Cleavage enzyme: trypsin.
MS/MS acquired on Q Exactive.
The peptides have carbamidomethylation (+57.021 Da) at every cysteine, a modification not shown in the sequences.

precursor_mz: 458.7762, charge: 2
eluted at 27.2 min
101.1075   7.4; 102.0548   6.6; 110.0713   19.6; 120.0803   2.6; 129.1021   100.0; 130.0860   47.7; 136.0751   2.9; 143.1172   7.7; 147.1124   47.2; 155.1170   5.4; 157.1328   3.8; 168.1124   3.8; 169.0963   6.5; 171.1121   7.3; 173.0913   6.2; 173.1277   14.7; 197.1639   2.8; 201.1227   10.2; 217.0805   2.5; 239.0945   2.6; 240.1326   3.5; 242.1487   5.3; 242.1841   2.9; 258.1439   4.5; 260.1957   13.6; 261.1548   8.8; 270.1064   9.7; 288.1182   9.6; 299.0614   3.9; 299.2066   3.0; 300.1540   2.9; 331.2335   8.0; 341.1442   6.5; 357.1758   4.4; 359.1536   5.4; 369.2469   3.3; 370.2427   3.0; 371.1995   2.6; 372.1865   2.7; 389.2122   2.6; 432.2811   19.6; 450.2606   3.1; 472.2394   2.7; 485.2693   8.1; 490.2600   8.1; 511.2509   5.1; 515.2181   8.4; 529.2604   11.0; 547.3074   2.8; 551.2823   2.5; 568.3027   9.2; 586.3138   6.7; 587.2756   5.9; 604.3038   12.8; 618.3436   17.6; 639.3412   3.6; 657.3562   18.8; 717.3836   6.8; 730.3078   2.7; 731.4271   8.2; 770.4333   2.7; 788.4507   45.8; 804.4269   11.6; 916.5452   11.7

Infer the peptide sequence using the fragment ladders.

With m/z 458.7762 and charge 2+, the precursor has a neutral mass of 915.538 Da.

The y series goes from the C-terminus, and its starting value is water plus a proton (19.018):
y1 147.1124: +128.0946 = K
y2 260.1957: +113.0833 = L/I
y3 331.2335: +71.0378 = A
y4 432.2811: +101.0476 = T
y5 547.3074: +115.0263 = D
y6 618.3436: +71.0362 = A
y7 731.4271: +113.0835 = L/I
y8 788.4507: +57.0236 = G
From the end of the y ladder to the whole peptide (MH+): 128.09 = K

Stepping through the b ions from the N-terminus, beginning from a proton (1.007):
b? 299.2066: +298.1993 = a gap of unknown composition
b? 370.2427: +71.0361 = A
b? 485.2693: +115.0266 = D
b? 586.3138: +101.0445 = T
b? 657.3562: +71.0424 = A
b? 770.4333: +113.0771 = L/I
Step from the last b ion to MH+ less water: 128.10 = K

Matched to KGLADTALK, 915.539 Da calc. The ladders do not distinguish L from I.

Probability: 99%
Fragment annotation:
* 101.1075 = a1
* 129.1021 = y1-H2O
* 130.0860 = y1-NH3
* 143.1172 = int. GL-CO
* 147.1124 = y1
* 168.1124 = b2-H2O
* 169.0963 = b2-NH3
* 171.1121 = int. GL
* 173.0913 = int. TA
* 217.0805 = int. DT
* 242.1487 = int. GLA
* 242.1841 = y2-H2O
* 260.1957 = y2
* 270.1064 = int. ADT-H2O
* 288.1182 = int. ADT
* 299.2066 = b3
* 300.1540 = int. LAD
* 331.2335 = y3
* 357.1758 = int. GLAD
* 359.1536 = int. ADTA
* 370.2427 = b4
* 432.2811 = y4
* 450.2606 = precursor-NH3(2+)
* 485.2693 = b5
* 547.3074 = y5
* 568.3027 = b6-H2O
* 586.3138 = b6
* 618.3436 = y6
* 639.3412 = b7-H2O
* 657.3562 = b7
* 731.4271 = y7
* 770.4333 = b8
* 788.4507 = y8
* 916.5452 = precursor
Likely also present: LSINTQNK [z=2] - b2 201.1227, y2 261.1548, y3 389.2122, y4 490.2600, y5 604.3038, y6 717.3836